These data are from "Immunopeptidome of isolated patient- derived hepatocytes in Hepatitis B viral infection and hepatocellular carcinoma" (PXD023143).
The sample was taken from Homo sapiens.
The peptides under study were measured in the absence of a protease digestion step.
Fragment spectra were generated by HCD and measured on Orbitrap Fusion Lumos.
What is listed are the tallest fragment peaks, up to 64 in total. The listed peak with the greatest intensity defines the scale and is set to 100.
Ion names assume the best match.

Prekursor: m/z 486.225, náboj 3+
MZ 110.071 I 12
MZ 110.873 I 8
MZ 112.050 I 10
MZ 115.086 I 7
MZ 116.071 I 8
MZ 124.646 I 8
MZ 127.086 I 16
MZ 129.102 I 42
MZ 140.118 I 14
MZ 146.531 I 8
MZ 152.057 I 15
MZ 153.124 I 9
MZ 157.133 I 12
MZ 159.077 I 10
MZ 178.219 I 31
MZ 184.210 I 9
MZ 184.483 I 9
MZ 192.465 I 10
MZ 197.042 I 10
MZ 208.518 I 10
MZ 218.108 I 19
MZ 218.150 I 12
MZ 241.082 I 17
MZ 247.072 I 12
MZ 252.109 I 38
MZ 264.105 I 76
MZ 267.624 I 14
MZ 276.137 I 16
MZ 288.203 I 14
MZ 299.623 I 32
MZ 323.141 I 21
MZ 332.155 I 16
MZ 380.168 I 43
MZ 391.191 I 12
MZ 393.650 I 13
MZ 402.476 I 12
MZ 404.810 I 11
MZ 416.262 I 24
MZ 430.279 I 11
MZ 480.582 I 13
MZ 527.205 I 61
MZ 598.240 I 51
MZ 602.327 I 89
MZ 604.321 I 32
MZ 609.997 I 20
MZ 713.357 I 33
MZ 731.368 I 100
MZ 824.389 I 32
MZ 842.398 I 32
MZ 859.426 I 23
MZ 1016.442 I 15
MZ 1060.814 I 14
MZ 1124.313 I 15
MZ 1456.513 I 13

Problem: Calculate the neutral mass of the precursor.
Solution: It is 1455.653 Da, since (m/z − 1.00728) × 3 gives that value.

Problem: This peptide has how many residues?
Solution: Peptide length = 12 residues.

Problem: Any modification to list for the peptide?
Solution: Yes, as follows: oxidation on M4.

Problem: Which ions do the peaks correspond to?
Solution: 288.203 is y2 | 416.262 is y3 | 602.327 is y5 | 731.368 is y6 | 859.426 is y7 | 252.109 is b2 | 380.168 is b3 | 527.205 is b4 | 264.105 is b4^2 | 598.240 is b5 | 299.623 is b5^2 | 713.357 is y6-H2O | 842.398 is y7-NH3 | 110.071 is H immonium

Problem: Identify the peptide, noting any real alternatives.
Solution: NHQM[+15.9949]AQEDAQRL (99%)

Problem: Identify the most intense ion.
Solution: m/z 731.368 = y6; the last 6 residues (EDAQRL), charge 1+.

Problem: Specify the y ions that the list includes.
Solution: y2, y3, y5, y6 and y7.